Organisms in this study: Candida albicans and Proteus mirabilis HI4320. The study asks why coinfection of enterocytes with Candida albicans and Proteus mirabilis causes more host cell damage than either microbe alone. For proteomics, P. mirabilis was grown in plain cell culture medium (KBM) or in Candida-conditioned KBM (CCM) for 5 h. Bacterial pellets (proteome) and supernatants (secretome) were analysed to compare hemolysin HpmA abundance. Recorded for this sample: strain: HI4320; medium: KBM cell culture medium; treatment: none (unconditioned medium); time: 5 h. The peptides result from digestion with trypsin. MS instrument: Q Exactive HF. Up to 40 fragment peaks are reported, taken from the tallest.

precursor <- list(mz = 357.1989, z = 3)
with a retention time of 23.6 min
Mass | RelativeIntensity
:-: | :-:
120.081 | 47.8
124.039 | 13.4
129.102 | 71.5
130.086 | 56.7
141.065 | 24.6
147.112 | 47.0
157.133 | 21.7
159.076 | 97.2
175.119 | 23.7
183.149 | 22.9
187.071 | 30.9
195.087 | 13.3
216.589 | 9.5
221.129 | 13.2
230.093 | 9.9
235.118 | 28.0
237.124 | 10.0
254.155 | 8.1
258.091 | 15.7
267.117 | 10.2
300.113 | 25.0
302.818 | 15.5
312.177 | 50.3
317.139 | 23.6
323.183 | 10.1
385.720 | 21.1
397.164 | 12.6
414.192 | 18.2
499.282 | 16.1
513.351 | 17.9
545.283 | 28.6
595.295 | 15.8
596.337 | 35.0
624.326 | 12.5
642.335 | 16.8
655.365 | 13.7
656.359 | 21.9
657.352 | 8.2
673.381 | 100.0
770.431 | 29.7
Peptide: DAIPC(cam)RPIK (99%)
Mods: carbamidomethylation on C5; Mass error: -0.1 ppm; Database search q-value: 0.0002; Neutral mass: 1068.575 Da; Order not fixed by the main ion series: D1-A2, R6-I8
Peaks accounted for:
m/z 129.102: y1-H2O
m/z 130.086: y1-NH3
m/z 147.112: y1
m/z 159.076: a2
m/z 187.071: b2
m/z 385.720: y6^2+
m/z 414.192: int. PC(cam)R
m/z 513.351: y4
m/z 624.326: int. PC(cam)RPI
m/z 656.359: y5-NH3
m/z 673.381: y5
m/z 770.431: y6